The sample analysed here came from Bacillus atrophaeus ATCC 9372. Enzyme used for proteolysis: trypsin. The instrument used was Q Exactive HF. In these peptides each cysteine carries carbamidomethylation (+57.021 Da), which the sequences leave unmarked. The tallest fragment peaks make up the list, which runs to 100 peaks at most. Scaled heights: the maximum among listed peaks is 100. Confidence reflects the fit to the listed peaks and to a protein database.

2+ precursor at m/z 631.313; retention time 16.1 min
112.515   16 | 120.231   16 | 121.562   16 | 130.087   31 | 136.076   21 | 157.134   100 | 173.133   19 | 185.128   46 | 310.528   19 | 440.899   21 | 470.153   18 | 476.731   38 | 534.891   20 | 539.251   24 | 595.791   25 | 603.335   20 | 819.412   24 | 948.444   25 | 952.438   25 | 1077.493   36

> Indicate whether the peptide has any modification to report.
No.

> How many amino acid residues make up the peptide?
The peptide has 10 residues.

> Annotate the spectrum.
603.335  y4
819.412  y6
948.444  y7
1077.493  y8
539.251  y8++
595.791  y9++
185.128  b2
952.438  b8
476.731  b8++
130.087  y1-NH3
157.134  a2
136.076  imm. Y

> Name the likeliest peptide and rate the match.
ALEETDRHYK (0.99)